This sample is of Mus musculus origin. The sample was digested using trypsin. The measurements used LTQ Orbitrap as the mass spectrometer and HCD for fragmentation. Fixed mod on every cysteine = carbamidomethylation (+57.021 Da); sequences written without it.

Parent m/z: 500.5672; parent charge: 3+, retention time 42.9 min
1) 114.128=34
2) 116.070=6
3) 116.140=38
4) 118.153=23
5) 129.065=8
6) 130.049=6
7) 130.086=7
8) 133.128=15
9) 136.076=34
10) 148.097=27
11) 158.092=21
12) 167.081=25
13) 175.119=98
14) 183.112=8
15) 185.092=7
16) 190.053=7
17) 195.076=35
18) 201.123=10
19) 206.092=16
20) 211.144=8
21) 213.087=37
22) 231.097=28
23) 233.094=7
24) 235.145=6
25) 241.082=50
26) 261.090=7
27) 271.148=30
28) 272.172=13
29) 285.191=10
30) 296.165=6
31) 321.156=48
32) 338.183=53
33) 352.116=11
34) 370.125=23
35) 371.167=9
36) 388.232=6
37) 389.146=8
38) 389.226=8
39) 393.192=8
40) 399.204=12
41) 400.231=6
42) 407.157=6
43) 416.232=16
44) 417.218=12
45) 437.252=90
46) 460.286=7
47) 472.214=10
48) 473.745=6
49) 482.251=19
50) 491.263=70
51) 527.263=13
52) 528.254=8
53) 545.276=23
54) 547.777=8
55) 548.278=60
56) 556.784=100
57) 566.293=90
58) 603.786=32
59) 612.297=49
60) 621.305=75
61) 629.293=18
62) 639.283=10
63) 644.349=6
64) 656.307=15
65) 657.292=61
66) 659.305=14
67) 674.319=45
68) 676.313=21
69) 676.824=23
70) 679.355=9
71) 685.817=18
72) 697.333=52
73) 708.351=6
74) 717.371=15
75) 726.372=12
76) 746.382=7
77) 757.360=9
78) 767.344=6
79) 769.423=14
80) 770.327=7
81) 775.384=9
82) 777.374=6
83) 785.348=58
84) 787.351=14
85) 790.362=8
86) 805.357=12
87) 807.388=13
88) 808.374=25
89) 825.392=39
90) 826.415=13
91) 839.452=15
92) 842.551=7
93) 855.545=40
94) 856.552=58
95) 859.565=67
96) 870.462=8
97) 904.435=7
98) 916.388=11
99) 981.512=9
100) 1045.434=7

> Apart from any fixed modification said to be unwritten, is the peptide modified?
Yes. Modification entry: dimethylation on K5.

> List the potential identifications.
  EEEMK[+28.0313]QMEVYR: 0.90

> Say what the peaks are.
- 136.08: Y immonium
- 158.09: y1-NH3
- 175.12: y1
- 231.10: a2
- 233.09: int. EM-CO
- 241.08: b2-H2O
- 261.09: int. EM
- 285.19: int. K[+28.0313]Q
- 321.16: y2-NH3
- 338.18: y2
- 370.13: b3-H2O
- 389.15: int. QME
- 399.20: int. EMK[+28.0313]-H2O
- 416.23: int. MK[+28.0313]Q
- 417.22: int. EMK[+28.0313]
- 437.25: y3
- 491.26: y7(2+)
- 545.28: int. EMK[+28.0313]Q
- 547.78: y8-H2O(2+)
- 548.28: y4-H2O
- 556.78: y8(2+)
- 566.29: y4
- 612.30: y9-H2O(2+)
- 621.31: y9(2+)
- 657.29: b5-H2O
- 676.82: y10-H2O(2+)
- 697.33: y5
- 785.35: b6-H2O
- 807.39: y6-H2O
- 825.39: y6
- 916.39: b7-H2O
- 981.51: y7
- 1045.43: b8-H2O

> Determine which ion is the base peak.
The signal at m/z 556.784 corresponds to y8(2+), namely the last 8 residues (MKQMEVYR), charge 2+.

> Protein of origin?
ELKS/Rab6-interacting/CAST family member 1 (Erc1, Q99MI1), residues 420 to 430.

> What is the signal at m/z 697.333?
Identity of m/z 697.333: y5 - the last 5 residues (MEVYR), charge 1+.

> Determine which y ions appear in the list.
y1, y2, y3, y4, y5, y6, y7, y8 and y9.